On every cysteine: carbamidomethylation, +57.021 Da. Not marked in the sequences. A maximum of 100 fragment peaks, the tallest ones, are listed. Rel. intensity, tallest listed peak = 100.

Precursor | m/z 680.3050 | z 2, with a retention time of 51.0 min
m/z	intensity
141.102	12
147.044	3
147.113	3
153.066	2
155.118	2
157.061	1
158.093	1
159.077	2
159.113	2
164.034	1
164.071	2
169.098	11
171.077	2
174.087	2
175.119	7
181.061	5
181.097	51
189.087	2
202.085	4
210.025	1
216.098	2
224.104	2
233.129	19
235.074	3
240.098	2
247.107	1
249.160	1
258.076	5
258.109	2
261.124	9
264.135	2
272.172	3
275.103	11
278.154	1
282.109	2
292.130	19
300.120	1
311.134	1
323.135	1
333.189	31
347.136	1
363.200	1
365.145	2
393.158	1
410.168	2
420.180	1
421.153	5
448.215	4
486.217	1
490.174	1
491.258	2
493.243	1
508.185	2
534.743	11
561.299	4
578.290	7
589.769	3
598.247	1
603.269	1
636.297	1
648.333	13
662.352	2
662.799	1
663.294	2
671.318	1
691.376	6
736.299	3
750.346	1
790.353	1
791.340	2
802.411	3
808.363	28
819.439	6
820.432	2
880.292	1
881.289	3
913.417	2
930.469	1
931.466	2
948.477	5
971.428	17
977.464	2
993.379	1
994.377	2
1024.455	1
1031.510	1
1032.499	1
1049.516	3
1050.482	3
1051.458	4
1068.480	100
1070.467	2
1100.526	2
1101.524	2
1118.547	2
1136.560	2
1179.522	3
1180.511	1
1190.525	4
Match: YQPYCSIDGTR (prob. 0.99)
Modifications: only the fixed ones | Matched intensity: 58% | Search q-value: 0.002 | Observed mass: 1358.595 Da | Specificity: one end was not made by the enzyme | Residues whose order the peaks leave open: Y1-Q2, G9-T10
Identified fragments:
- y1 +R, 175.119
- y3 +GT, 333.189
- y4 +D, 448.215
- y5 +I, 561.299
- y6 +S, 648.333
- y7 +C, 808.363
- y8 +Y, 971.428
- y8++, 486.217
- y9 +P, 1068.480
- y9++, 534.743
- b2 +YQ, 292.130
- y1-NH3, 158.093
- y7-H2O, 790.353
- y7-NH3, 791.340
- y9-NH3, 1051.458
- y10-NH3, 1179.522
- y10-H2O++, 589.769
- b2-NH3, 275.103
- a2, 264.135
- internal GT, 159.077
- internal PY-CO, 233.129
- internal PY, 261.124
- internal PYC, 421.153
- internal PYCS, 508.185
- internal PYCSID, 736.299

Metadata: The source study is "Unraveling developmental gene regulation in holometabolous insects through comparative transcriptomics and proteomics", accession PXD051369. The sample is from Bombyx mori. Conditions of this sample: material: whole animal; time: egg, freshly laid (white); stage: egg. Enzyme used for proteolysis: trypsin. MS/MS on Orbitrap Exploris 480, fragmentation by HCD.